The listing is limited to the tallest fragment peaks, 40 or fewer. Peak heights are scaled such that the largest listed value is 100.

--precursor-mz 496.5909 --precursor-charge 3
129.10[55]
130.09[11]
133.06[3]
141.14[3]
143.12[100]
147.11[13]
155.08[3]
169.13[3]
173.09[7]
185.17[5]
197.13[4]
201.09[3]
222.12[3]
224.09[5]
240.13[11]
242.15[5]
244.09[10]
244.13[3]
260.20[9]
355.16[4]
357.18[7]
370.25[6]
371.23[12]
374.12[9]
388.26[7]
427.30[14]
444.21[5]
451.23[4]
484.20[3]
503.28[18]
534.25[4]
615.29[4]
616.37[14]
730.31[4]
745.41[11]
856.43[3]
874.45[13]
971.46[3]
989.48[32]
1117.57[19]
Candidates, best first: {"[+57.0215]-IAEKDEEIDQLK": "75%"}
Ion assignments: 129.10 y1-H2O, 130.09 y1-NH3, 143.12 a1, 147.11 y1, 173.09 int AE-CO, 201.09 int AE, 242.15 b2, 244.09 int DQ, 244.13 int KD, 260.20 y2, 357.18 int IDQ, 370.25 y3-H2O, 371.23 y3-NH3, 374.12 int DEE, 388.26 y3, 444.21 int AEKD, 503.28 y4, 615.29 y10-NH3^2, 616.37 y5, 745.41 y6, 856.43 y7-H2O, 874.45 y7, 971.46 y8-H2O, 989.48 y8, 1117.57 y9

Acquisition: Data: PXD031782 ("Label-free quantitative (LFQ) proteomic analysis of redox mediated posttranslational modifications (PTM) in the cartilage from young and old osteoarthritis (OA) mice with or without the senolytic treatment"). The sample material stems from Mus musculus. Sample conditions: strain: C57BL/6; material: knee joint cartilage; health: osteoarthritis (anterior cruciate ligament transection). The digest was prepared with trypsin. Tandem mass spectra were obtained on Q Exactive HF.